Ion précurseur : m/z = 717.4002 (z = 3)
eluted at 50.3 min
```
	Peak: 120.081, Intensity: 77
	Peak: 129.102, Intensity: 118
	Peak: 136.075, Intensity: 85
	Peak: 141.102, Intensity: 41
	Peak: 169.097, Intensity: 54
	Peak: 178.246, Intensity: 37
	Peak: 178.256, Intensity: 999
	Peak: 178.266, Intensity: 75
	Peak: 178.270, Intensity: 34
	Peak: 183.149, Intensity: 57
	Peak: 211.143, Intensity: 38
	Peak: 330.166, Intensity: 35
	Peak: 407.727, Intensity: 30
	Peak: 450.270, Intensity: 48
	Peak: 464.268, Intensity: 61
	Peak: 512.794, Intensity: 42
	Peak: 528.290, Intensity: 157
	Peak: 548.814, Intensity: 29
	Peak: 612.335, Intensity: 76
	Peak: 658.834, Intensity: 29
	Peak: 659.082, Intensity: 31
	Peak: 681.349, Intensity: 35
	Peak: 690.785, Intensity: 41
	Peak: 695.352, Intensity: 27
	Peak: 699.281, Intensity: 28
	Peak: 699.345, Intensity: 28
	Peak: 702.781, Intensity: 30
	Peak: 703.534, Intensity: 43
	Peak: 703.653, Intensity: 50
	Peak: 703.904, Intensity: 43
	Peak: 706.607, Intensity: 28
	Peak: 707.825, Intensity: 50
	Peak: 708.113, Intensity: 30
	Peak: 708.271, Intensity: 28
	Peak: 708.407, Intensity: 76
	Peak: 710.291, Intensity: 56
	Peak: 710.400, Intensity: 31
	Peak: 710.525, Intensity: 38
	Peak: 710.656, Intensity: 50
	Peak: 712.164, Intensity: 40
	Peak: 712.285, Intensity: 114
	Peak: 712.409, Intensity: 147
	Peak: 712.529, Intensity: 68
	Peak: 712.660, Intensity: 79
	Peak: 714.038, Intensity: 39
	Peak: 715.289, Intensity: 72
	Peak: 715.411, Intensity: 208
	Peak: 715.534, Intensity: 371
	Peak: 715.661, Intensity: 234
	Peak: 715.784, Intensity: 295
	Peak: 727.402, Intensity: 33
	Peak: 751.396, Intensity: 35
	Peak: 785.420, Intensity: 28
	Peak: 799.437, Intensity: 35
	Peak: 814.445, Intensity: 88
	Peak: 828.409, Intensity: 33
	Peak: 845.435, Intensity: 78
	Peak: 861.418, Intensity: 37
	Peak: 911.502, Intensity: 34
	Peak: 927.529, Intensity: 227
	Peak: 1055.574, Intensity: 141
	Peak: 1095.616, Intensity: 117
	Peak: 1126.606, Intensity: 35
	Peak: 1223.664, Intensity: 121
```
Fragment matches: {"120.08": "Imm-F", "330.17": "y3", "407.73": "b7 2+", "464.27": "b8 2+", "512.79": "b9 2+", "528.29": "y10 2+", "612.34": "y12 2+", "708.41": "b13-H2O 2+", "814.45": "b7", "828.41": "y8-NH3", "845.44": "y8", "927.53": "b8", "1055.57": "y10", "1095.62": "b10", "1126.61": "y11", "1223.66": "y12"}
Assignment: KPKDPTFIPAPIQAKTSPVD
Posterior probability: 90%
Mods: none
Mass error: +0.2 ppm
Cleavages seen: 6 of 19
Taxon: Homo sapiens
Neutral mass: 2149.179 Da
Residues whose order the peaks leave open: K1-F7, P11-I12, Q13-S17, P18-D20

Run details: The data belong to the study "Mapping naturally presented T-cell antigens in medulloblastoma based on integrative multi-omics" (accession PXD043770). Sample from Homo sapiens. The sample: material: brain tumor tissue; clinical group: medulloblastoma; extract: HLA class II immunoprecipitation (Tü39 and L243). No protease was added before measurement. Setup: Orbitrap Fusion Lumos, HCD.